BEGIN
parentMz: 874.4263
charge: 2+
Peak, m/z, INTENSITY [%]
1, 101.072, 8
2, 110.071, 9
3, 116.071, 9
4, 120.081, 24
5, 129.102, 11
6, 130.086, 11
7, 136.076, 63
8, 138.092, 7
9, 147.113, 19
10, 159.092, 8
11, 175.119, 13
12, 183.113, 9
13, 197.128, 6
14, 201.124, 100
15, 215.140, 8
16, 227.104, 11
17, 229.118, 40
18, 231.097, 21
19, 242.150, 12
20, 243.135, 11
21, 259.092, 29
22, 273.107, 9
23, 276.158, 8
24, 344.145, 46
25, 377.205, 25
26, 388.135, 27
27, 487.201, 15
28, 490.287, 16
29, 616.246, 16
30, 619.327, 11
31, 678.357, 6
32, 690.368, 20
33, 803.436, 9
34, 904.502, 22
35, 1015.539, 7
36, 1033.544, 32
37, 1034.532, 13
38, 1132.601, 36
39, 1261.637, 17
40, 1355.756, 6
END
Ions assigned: y1-H2O (129.102), y1-NH3 (130.086), y1 (147.113), internal-TL-H2O (197.128), a2 (201.124), internal-TL (215.140), b2 (229.118), internal-ET (231.097), internal-EL (243.135), internal-DE(me) (259.092), internal-E(me)E (273.107), y2 (276.158), b3 (344.145), y3 (377.205), internal-DE(me)E (388.135), b4 (487.201), y4 (490.287), b5 (616.246), y5 (619.327), y6 (690.368), y7 (803.436), y8 (904.502), y9-H2O (1015.539), y9 (1033.544), y10 (1132.601), y11 (1261.637)
Top candidate: DIDE(me)EVETLAELTEK
Confidence: fairly high, 90%
Runners-up: none
Mods: methylation on E4
Theoretical neutral mass: 1746.8411 Da
Error: -1.7 ppm
Matched intensity: 74%
Bond coverage: 13 of 14
Protein: Trigger factor (tig, P80698)
Location: 257-271
Order not fixed by the main ion series: D1-I2

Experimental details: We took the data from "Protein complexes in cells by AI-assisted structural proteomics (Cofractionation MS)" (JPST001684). Sample: Bacillus subtilis subsp. subtilis str. 168. Experimental condition: strain: 168. enzyme=trypsin. Mass spectrometer: Q Exactive.